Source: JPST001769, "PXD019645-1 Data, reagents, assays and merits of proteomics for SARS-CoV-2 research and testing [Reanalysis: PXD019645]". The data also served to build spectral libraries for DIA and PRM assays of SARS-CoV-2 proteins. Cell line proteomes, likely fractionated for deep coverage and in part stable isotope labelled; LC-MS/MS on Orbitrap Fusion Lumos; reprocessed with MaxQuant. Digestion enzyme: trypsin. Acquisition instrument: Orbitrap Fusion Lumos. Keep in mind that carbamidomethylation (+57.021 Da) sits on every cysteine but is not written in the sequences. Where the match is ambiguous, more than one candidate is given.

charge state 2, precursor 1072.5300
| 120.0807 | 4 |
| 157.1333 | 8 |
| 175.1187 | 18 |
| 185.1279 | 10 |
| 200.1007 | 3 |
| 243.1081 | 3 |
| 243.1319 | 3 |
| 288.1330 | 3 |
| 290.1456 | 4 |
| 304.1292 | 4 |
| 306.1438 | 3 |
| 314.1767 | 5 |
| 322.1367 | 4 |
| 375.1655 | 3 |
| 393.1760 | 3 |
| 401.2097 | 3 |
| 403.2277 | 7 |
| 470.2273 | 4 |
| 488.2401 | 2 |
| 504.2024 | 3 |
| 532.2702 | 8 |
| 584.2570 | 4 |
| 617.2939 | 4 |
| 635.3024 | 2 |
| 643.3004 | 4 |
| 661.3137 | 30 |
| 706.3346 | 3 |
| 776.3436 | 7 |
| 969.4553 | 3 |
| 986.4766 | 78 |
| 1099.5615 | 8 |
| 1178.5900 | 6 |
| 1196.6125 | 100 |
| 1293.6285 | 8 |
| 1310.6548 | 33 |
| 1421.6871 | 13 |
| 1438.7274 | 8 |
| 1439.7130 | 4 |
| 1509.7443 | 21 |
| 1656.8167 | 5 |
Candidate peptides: {"ALESSFAQNPLPLDEELDR": 0.99}
Chemical formula: C93H146N24O34 | Calculated monoisotopic mass: 2143.0433 Da | Precursor mass error: +1.0 ppm | Matched intensity: 94% | Cleavages seen: 14 of 18 | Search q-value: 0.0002 | Neutral mass: 2143.045 Da
Assigned peaks: 1196.6125 [y(10)]; 986.4766 [y(8)]; 1310.6548 [y(11)]; 661.3137 [y(5)]; 1509.7443 [y(13)]; 175.1187 [y(1)]; 1421.6871 [y(12)-NH3]; 185.1279 [b(2)]; 157.1333 [a(2)]; 1099.5615 [y(9)]; 1293.6285 [y(11)-NH3]; 532.2702 [y(4)]; 1438.7274 [y(12)]; 776.3436 [y(6)]; 403.2277 [y(3)]; 1656.8167 [y(14)]; 304.1292 [int SSF-H2O]; 470.2273 [b(5)-H2O]; 617.2939 [b(6)-H2O]; 120.0807 [immonium F]; 584.2570 [int PLDEE]; 322.1367 [int SSF]; 643.3004 [y(5)-H2O]; 290.1456 [y(2)]; 243.1319 [int LE]; 200.1007 [int AQ]; 706.3346 [b(7)]; 393.1760 [int SSFA]; 969.4553 [y(8)-NH3]; 288.1330 [int SFA-H2O]; 306.1438 [int SFA]; 243.1081 [int QN]; 635.3024 [b(6)]